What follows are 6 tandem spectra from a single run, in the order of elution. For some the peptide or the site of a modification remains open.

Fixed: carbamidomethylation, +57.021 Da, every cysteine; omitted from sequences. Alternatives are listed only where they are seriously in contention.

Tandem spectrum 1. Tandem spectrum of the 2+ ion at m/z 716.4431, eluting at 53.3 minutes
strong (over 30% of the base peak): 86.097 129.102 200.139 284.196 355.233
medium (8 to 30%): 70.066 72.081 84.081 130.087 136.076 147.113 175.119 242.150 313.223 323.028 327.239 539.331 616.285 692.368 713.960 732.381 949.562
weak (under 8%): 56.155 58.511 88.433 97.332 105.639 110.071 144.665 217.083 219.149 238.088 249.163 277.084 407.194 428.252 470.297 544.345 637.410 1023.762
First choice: no peptide assigned

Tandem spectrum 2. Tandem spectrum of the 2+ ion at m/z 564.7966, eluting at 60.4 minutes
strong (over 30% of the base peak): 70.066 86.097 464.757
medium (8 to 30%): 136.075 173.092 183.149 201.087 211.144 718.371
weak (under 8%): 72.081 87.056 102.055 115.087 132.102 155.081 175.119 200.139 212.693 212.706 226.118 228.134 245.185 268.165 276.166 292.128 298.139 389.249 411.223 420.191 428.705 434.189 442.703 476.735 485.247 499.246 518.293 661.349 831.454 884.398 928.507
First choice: AEPLGE[+14.0157]ELTR (85%); or another sequence or form (15%)
Mass error: -3.2 ppm
Share of listed intensity explained: 83%
Interpreted peaks:
464.76 → y8++
86.10 → imm L/I
70.07 → imm P
183.15 → int PL-CO
173.09 → a2
201.09 → b2
718.37 → y6
211.14 → int PL
298.14 → b3
928.51 → y8
102.06 → imm E
518.29 → y4
831.45 → y7
661.35 → y5
175.12 → y1
268.17 → int PLG
411.22 → b4
389.25 → y3
276.17 → y2

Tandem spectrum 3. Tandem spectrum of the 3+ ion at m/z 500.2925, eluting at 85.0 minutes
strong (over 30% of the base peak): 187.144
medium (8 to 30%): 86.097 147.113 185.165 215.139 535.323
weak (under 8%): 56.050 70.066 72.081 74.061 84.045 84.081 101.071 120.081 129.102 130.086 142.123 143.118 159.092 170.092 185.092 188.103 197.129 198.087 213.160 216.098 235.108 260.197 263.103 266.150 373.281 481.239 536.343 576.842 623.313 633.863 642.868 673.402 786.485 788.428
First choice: TIGGTPSVIHYLIK (99%)
Mass error: +0.1 ppm
Share of listed intensity explained: 87%
Interpreted peaks:
187.14 → y3++
86.10 → imm L/I
215.14 → b2
535.32 → y9++
185.17 → int VI-CO
147.11 → y1
74.06 → y1++
642.87 → y12++
70.07 → imm P
216.10 → int GGT
129.10 → y1-H2O
213.16 → int VI
72.08 → imm V
260.20 → y2
633.86 → y12-H2O++
130.09 → y1-NH3
673.40 → y5
576.84 → y10-H2O++
536.34 → y4
786.49 → y6
84.08 → imm K-NH3
185.09 → int PS
373.28 → y3
198.09 → int GGT-H2O
197.13 → b2-H2O

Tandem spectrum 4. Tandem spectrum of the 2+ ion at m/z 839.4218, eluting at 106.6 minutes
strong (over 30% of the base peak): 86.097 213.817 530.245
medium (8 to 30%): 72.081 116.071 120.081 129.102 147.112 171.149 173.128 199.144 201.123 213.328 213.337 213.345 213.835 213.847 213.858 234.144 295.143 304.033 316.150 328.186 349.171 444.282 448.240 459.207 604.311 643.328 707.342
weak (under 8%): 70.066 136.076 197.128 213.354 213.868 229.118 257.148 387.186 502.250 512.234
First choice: SDLE[+14.0157]ALSIQCVVDSK (90%)
Mass error: -0.0 ppm
Share of listed intensity explained: 62%
Interpreted peaks:
86.10 → imm L/I
530.25 → b5
316.15 → b3
349.17 → y3
234.14 → y2
72.08 → imm V
201.12 → int LS
199.14 → int VV
459.21 → b4
129.10 → y1-H2O
147.11 → y1
643.33 → b6
448.24 → y4
328.19 → int LE[+14.0157]A
171.15 → int VV-CO
173.13 → int LS-CO
707.34 → y6
257.15 → int LE[+14.0157]
512.23 → b5-H2O
502.25 → a5
229.12 → int DL

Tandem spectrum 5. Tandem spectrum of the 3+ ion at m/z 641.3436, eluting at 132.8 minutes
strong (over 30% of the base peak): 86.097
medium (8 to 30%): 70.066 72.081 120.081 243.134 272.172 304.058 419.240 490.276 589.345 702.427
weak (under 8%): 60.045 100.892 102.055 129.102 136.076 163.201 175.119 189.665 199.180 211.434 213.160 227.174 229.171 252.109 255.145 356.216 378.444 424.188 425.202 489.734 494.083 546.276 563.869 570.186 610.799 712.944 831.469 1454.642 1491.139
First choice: NHN[+0.9840]GPLSSGLLELVAFPR (90%)
Mass error: +1.7 ppm
Share of listed intensity explained: 85%
Interpreted peaks:
86.10 → imm L/I
490.28 → y4
419.24 → y3
72.08 → imm V
589.35 → y5
272.17 → y2
70.07 → imm P
243.13 → int LE
120.08 → imm F
702.43 → y6
610.80 → b12++
831.47 → y7
546.28 → b11++
252.11 → b2
356.22 → int LLE
424.19 → b9-H2O++
227.17 → int LL
255.15 → y2-NH3
102.06 → imm E
199.18 → int LL-CO
489.73 → b10++
60.05 → imm S
213.16 → int LV
175.12 → y1

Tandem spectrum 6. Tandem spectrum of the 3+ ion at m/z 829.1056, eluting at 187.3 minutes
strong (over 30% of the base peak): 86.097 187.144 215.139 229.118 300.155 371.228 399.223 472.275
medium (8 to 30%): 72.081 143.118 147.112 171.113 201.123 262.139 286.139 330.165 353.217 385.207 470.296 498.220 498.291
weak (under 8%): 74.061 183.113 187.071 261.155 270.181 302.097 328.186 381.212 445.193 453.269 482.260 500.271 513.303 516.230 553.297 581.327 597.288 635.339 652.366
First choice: LDAVVTAAGIVENFVAHE[+14.0157]YPIDK (20%); or LDAVVTAAGIVE[+14.0157]NFVAHEYPIDK (15%); or another sequence or form (65%)
Localization is not certain.
Interpreted peaks (first sequence):
300.16 → b3
399.22 → b4
371.23 → a4
86.10 → imm L/I
229.12 → b2
472.28 → y4
385.21 → int DAVV
498.29 → b5
286.14 → int DAV
72.08 → imm V
201.12 → a2
143.12 → int AV-CO
171.11 → int AV
470.30 → a5
147.11 → y1
262.14 → y2
381.21 → b4-H2O
270.18 → int AVV
581.33 → b6-H2O
652.37 → b7-H2O
635.34 → y5
74.06 → y1++
187.07 → int DA

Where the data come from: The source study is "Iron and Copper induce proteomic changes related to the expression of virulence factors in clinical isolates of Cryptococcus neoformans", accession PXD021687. Organism: Cryptococcus neoformans VNI. The study asks how combined iron and copper exposure changes the cytoplasmic proteome of two clinical isolates of Cryptococcus neoformans var. grubii VNI with high and low pathogenicity. Each isolate was grown in minimal medium with or without 50 µM iron plus 500 µM copper, in four biological replicates, and the conditions were compared by label-free quantitative proteomics. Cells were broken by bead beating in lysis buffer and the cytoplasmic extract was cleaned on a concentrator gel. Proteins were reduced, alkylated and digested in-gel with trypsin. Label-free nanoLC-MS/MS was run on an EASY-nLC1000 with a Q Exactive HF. Recorded for this sample: strain: clinical isolate 2807 (VNI); material: cytoplasmic protein extract of yeast cells; medium: minimal medium. Enzyme used for proteolysis: trypsin. The mass spectrometer was Q Exactive HF.